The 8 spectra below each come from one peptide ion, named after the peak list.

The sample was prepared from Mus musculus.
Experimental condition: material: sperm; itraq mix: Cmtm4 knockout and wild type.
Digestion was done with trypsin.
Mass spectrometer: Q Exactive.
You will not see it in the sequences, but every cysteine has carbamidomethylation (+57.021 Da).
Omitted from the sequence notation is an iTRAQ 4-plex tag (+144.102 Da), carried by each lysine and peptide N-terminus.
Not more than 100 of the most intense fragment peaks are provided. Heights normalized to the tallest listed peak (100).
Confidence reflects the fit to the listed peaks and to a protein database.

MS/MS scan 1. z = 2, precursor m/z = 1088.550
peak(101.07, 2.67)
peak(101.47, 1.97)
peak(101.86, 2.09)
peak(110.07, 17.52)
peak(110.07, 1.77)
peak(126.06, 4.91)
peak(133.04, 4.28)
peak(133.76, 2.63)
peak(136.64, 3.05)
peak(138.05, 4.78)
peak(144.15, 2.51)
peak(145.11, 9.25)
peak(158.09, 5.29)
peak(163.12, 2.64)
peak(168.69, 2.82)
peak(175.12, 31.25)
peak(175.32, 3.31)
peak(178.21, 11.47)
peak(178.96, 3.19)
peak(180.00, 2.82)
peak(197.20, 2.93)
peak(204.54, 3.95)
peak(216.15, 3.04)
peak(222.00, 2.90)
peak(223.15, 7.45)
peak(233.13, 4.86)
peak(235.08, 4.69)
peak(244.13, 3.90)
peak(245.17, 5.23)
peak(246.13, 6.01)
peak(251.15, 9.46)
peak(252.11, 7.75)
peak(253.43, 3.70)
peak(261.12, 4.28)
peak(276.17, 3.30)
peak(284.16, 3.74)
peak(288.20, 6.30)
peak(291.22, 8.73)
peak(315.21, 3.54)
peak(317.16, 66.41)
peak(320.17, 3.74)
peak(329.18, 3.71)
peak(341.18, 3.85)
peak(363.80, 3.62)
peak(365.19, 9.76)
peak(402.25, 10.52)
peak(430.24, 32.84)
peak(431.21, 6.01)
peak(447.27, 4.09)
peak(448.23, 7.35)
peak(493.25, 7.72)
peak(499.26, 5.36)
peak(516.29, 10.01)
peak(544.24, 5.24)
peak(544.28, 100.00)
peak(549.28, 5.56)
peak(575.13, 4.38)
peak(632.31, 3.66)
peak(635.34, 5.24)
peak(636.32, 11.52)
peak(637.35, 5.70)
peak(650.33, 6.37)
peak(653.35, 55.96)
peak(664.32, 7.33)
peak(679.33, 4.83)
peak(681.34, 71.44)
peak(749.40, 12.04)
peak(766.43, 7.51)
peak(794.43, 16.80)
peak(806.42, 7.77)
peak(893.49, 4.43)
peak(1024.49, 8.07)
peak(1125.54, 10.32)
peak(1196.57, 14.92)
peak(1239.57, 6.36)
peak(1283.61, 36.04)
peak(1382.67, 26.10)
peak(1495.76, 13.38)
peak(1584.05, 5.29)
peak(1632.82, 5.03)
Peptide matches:
* GDLNHLVSATMSGVTTCLR, 99%
Explained intensity: 77%
Bond coverage: 16 of 18
Peak annotations:
110.07 imm(H)
133.04 imm(C(cam))
145.11 cleaved tag
158.09 y1-NH3
175.12 y1
223.15 int. HL-CO
244.13 int. SGV
251.15 int. HL
252.11 int. NH
288.20 y2
317.16 b2
365.19 int. LNH
402.25 a3
430.24 b3
431.21 y3-NH3
448.23 y3
516.29 a4
544.28 b4
549.28 y4
650.33 y5
653.35 a5
664.32 b5-NH3
681.34 b5
749.40 y6
766.43 a6
794.43 b6
806.42 y7
893.49 b7
1024.49 y9
1125.54 y10
1196.57 y11
1283.61 y12
1382.67 y13
1495.76 y14
1632.82 y15

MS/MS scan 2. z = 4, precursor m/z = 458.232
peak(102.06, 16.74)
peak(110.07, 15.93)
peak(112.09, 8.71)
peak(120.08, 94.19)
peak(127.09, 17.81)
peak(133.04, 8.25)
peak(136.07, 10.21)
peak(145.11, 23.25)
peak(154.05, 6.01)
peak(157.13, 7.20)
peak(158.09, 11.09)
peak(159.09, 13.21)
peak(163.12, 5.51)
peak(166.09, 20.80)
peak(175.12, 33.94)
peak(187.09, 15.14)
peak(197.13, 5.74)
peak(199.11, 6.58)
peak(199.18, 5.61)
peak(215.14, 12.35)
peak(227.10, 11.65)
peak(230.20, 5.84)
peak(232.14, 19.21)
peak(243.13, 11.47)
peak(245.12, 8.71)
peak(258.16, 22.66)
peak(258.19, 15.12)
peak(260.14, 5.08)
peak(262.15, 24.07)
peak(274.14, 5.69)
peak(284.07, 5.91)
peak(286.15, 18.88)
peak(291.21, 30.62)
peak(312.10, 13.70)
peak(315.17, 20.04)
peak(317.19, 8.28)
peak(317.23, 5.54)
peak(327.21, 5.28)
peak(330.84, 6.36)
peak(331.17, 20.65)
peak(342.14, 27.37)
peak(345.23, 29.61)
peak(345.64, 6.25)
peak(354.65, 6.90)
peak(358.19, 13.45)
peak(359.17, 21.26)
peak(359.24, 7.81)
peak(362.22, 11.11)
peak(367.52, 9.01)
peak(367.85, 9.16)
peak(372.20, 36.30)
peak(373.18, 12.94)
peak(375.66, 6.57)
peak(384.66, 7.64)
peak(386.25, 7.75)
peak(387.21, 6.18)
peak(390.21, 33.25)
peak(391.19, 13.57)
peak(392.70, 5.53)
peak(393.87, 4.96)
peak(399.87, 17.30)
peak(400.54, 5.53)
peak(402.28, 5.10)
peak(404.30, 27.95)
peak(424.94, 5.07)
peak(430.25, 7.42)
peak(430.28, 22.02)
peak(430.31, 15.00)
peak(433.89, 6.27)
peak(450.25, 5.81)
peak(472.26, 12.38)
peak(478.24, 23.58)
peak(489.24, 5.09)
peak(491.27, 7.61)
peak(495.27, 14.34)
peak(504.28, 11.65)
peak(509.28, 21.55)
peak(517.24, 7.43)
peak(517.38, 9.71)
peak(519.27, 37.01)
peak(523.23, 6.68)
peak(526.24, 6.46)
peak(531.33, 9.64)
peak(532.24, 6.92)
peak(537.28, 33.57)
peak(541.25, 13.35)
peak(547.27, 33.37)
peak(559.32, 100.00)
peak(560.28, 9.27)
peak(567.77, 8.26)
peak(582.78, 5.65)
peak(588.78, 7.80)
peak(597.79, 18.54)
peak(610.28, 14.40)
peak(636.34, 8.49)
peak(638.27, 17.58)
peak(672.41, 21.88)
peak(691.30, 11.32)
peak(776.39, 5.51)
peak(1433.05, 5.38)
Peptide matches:
* ASSFVLALEPELESR with a calcium ion in place of two protons (+37.947 Da); the site is not settled, 90%
From protein: Dolichyl-diphosphooligosaccharide--protein glycosyltransferase subunit 1 (Rpn1, Q91YQ5)
Peak annotations:
102.06 imm(E)
112.09 imm(R-NH3)
120.08 imm(F)
145.11 cleaved tag
158.09 y1-NH3
175.12 y1
245.12 y2-NH3
262.15 y2
362.22 a3
372.20 b3-H2O
373.18 y3-H2O
375.66 y6-H2O²⁺
384.66 y6²⁺
390.21 b3
391.19 y3
504.28 y4
509.28 a4
519.27 b4-H2O
532.24 y9-H2O²⁺
537.28 b4
541.25 y9²⁺
588.78 y10-H2O²⁺
597.79 y10²⁺
636.34 b5

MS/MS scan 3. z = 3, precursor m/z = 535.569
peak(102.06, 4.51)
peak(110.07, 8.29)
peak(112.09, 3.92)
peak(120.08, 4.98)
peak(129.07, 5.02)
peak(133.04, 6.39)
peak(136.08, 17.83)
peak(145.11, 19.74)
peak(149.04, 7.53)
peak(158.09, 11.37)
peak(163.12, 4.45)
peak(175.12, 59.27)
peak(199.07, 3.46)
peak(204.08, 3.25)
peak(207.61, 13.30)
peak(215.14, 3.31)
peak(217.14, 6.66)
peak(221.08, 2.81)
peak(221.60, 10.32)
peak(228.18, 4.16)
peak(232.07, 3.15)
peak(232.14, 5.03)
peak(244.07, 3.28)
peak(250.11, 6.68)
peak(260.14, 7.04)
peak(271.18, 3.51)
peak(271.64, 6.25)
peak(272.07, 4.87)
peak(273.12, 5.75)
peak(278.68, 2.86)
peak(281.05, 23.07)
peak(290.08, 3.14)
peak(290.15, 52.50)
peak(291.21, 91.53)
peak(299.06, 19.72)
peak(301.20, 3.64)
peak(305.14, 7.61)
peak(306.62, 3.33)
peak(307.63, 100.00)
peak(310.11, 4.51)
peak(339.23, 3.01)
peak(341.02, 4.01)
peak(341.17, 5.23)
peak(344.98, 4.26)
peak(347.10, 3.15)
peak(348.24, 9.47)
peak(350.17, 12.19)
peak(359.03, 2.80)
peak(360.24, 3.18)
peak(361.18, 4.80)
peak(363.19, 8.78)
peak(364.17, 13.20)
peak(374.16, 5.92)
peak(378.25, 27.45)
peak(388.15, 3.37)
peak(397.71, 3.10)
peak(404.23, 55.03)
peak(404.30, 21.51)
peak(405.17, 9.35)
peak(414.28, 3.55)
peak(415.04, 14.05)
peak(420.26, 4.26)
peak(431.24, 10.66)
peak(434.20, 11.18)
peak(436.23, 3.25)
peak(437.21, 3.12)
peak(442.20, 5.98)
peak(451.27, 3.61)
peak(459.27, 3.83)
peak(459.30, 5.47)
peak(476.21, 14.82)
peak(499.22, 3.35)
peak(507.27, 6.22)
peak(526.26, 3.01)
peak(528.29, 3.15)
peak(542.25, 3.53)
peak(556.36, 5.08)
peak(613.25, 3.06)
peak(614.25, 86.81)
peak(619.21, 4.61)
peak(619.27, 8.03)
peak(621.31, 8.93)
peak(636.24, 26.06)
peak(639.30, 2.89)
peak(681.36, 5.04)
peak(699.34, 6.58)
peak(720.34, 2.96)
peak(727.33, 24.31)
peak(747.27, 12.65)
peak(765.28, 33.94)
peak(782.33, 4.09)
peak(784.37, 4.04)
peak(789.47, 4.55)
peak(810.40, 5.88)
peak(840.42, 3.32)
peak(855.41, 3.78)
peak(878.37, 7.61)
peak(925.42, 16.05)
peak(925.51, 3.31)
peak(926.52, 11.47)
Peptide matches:
* CHGDLLECADDR, 99%
Explained intensity: 50%
Bond coverage: 11 of 11
Peak annotations:
102.06 imm(E)
110.07 imm(H)
112.09 imm(R-NH3)
133.04 imm(C(cam))
145.11 cleaved tag
158.09 y1-NH3
175.12 y1
204.08 int. CA-CO
221.60 b2²⁺
232.07 int. CA
250.11 b3²⁺
272.07 int. EC-H2O
273.12 y2-NH3
290.08 int. EC
290.15 y2
305.14 b1
307.63 b4²⁺
310.11 y5-NH3²⁺
347.10 int. CAD
364.17 b5²⁺
388.15 y3-NH3
405.17 y3
442.20 b2
476.21 y4
499.22 b3
614.25 b4
619.21 y5-NH3
636.24 y5
699.34 a5
727.33 b5
747.27 y6-H2O
765.28 y6
840.42 b6
878.37 y7

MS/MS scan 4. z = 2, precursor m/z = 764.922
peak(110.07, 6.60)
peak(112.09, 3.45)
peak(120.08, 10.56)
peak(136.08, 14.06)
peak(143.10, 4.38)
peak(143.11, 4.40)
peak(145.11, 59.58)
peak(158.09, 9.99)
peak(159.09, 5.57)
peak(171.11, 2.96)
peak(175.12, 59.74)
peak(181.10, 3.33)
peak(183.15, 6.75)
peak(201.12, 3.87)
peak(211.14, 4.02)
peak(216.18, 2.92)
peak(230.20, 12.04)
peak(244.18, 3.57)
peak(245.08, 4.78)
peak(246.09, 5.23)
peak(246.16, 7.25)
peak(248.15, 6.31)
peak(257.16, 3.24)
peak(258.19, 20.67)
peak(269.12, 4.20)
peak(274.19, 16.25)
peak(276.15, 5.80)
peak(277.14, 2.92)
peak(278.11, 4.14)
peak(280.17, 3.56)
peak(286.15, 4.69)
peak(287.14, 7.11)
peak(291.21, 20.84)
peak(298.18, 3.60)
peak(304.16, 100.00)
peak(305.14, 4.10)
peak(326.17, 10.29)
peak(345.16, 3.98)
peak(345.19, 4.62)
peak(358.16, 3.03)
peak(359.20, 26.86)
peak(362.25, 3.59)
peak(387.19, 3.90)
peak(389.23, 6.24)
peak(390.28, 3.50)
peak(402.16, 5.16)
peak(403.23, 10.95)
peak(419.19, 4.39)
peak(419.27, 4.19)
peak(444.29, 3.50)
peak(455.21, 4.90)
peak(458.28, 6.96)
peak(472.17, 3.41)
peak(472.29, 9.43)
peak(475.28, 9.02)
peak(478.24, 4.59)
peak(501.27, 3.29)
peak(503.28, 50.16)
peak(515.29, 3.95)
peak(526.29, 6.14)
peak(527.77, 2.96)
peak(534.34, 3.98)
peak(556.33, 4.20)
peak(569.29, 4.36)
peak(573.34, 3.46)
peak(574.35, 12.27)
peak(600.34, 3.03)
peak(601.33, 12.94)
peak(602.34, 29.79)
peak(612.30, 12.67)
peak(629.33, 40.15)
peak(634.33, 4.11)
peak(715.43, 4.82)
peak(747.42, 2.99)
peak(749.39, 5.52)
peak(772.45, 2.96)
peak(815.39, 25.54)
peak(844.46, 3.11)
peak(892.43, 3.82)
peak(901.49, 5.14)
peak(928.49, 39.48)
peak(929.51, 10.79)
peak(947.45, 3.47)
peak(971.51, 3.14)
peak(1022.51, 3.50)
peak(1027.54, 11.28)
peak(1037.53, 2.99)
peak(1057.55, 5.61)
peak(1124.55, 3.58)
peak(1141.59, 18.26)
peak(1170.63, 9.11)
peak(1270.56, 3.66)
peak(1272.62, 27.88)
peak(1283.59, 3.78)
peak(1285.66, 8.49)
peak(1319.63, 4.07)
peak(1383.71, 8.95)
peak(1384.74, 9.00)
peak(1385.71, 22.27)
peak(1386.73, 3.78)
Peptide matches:
* VDLEPTVIDEVR, 99%
Explained intensity: 27%
Bond coverage: 7 of 11
Peak annotations:
112.09 imm(R-NH3)
145.11 cleaved tag
158.09 y1-NH3
175.12 y1
216.18 a1
244.18 b1
257.16 y2-NH3
274.19 y2
280.17 int. PTV-H2O
298.18 int. PTV
358.16 int. DLE
359.20 b2
403.23 y3
444.29 a3
455.21 int. DLEP
472.29 b3
526.29 int. PTVID
573.34 a4
601.33 b4
634.33 y11-H2O²⁺
1057.55 y9
1170.63 y10
1285.66 y11

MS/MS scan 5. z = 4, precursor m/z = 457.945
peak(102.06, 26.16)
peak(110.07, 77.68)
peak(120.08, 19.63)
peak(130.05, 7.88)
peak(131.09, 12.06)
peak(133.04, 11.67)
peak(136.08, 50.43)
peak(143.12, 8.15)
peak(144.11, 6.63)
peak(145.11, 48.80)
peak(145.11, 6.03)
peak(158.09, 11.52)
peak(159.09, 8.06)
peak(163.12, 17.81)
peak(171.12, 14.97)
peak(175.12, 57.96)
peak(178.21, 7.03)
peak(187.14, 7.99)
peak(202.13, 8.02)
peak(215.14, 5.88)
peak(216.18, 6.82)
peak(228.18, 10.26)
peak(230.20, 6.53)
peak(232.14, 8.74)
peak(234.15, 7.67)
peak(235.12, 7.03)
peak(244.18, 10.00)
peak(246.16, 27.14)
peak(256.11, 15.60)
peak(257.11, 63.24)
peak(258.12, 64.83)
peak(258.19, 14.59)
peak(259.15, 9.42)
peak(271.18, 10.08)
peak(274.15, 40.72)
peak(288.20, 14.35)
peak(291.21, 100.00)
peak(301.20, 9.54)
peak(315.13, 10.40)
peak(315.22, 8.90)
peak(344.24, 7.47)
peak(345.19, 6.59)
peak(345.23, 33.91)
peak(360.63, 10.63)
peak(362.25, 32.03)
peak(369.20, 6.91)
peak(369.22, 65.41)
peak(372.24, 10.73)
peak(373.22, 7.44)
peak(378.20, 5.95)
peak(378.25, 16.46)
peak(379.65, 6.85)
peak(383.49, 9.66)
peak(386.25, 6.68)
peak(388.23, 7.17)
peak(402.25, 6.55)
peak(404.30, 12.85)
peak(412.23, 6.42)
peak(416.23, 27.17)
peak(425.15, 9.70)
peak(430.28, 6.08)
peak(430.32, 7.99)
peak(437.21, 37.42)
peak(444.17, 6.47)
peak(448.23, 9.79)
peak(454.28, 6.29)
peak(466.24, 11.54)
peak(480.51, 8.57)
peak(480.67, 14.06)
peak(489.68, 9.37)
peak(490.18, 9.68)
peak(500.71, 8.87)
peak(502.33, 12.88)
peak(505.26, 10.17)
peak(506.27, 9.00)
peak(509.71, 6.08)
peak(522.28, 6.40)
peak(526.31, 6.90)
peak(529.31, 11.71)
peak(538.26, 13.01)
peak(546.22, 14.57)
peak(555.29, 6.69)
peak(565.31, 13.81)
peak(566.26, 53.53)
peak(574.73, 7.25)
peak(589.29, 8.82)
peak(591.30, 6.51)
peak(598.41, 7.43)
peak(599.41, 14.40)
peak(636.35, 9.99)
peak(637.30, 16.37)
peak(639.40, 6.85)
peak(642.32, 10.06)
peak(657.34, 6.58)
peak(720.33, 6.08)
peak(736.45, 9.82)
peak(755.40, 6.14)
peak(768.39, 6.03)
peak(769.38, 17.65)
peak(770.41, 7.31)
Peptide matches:
* EYEATLEECCAK with a calcium ion in place of two protons (+37.947 Da) (unlocalised), 90%
From protein: Albumin (ALB, P02769)
Peak annotations:
102.06 imm(E)
133.04 imm(C(cam))
136.08 imm(Y)
145.11 cleaved tag
246.16 a1
274.15 b1
291.21 y1
344.24 y2-H2O
345.23 y2-NH3
362.25 y2
425.15 y5²⁺
437.21 b2
480.67 y6-H2O²⁺
489.68 y6²⁺
490.18 y6²⁺+i
505.26 y3-NH3
522.28 y3
538.26 a3
546.22 y7²⁺
566.26 b3
637.30 b4
720.33 b5-H2O

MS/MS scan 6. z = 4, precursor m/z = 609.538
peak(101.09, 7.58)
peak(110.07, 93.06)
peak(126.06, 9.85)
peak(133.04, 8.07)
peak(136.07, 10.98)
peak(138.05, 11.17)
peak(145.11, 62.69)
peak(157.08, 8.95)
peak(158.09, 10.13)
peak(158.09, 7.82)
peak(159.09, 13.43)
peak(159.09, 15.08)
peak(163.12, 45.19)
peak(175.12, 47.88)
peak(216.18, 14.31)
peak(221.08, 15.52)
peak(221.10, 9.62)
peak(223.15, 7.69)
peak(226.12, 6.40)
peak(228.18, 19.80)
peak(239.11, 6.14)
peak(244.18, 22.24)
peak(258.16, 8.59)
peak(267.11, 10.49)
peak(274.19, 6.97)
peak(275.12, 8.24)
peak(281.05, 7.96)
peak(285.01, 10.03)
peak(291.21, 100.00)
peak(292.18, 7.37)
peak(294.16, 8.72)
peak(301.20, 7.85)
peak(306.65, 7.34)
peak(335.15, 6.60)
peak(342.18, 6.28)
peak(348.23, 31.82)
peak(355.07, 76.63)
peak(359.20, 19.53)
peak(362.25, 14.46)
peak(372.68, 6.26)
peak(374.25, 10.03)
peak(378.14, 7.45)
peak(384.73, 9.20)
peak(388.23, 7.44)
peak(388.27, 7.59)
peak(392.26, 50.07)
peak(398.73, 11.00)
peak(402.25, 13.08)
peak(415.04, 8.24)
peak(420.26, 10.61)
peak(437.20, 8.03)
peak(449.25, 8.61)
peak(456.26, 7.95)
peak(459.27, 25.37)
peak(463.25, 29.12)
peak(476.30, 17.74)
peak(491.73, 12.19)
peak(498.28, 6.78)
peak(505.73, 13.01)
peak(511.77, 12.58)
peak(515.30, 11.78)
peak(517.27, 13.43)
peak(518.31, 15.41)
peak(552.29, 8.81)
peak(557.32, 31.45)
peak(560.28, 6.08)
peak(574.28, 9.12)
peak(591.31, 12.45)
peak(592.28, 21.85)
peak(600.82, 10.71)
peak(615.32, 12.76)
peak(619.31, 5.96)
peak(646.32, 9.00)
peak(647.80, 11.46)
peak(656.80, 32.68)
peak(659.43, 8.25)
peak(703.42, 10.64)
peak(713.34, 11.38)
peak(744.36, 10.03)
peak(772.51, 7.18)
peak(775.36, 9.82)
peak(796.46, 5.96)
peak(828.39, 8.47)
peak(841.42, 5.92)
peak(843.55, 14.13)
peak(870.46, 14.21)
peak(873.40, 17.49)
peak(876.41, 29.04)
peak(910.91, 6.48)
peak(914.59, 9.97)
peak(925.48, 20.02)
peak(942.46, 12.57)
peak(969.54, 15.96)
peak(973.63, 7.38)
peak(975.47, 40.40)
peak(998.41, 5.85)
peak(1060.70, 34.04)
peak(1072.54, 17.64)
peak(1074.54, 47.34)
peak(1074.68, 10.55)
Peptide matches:
* FWHEEHIEGGHSNTDRPSR, 99%
Explained intensity: 27%
Bond coverage: 10 of 18
From protein: L-amino-acid oxidase (Il4i1, O09046)
Peak annotations:
110.07 imm(H)
145.11 cleaved tag
158.09 y1-NH3
159.09 imm(W)
175.12 y1
258.16 y4²⁺
292.18 b1
342.18 y3-NH3
359.20 y3
372.68 b4²⁺
437.20 b5²⁺
498.28 y4-NH3
505.73 b6²⁺
515.30 y4
592.28 y11²⁺
615.32 b3
647.80 y12-H2O²⁺
656.80 y12²⁺
713.34 y13²⁺
744.36 b4
828.39 y7-NH3
873.40 b5
910.91 y16²⁺

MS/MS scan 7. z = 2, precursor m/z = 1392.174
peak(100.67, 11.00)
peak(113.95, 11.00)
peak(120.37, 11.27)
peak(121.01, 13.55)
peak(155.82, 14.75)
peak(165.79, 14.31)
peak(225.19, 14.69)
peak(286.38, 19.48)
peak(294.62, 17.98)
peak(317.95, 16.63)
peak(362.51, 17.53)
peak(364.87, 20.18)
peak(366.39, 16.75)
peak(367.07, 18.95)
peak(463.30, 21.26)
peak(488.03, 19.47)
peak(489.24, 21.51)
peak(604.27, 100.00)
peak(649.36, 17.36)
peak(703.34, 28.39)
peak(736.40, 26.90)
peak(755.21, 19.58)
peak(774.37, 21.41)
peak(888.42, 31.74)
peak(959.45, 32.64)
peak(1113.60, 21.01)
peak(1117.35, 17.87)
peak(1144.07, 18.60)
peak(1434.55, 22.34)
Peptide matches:
* AEGSDVANAVLDGADCIMLSGETAK picked at isotope +1, 90%
Explained intensity: 47%
Bond coverage: 9 of 24
From protein: Pyruvate kinase PKM (Pkm, P52480)
Peak annotations:
463.30 y3
489.24 b4
604.27 b5
649.36 y5
703.34 b6
736.40 y6
774.37 b7
888.42 b8
959.45 b9

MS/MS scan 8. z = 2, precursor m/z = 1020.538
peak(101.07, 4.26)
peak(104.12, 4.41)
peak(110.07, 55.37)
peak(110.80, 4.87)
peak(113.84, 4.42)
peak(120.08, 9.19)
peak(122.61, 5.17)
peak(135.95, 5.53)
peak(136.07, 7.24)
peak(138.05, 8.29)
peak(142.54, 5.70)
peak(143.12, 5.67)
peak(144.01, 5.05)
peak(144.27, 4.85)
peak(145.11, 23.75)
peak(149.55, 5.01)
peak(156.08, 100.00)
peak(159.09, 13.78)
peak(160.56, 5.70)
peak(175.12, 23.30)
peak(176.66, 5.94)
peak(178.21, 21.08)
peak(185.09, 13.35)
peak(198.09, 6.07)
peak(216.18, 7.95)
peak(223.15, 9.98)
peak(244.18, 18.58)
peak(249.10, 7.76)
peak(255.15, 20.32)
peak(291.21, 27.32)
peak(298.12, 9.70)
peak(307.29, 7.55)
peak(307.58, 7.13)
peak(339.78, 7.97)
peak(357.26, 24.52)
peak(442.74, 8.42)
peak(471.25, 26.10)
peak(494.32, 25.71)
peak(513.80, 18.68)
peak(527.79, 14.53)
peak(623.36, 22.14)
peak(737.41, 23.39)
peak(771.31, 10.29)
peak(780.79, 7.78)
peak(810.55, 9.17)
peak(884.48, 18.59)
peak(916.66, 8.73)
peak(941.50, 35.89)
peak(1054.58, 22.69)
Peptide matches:
* VIHENFGIVEGLMTTVH, 99%
Explained intensity: 56%
Bond coverage: 10 of 16
From protein: Glyceraldehyde-3-phosphate dehydrogenase, testis-specific (Gapdhs, Q64467)
Peak annotations:
110.07 imm(H)
120.08 imm(F)
145.11 cleaved tag
156.08 y1
216.18 a1
244.18 b1
255.15 y2
357.26 b2
494.32 b3
527.79 b8²⁺
623.36 b4
737.41 b5
884.48 b6
941.50 b7
1054.58 b8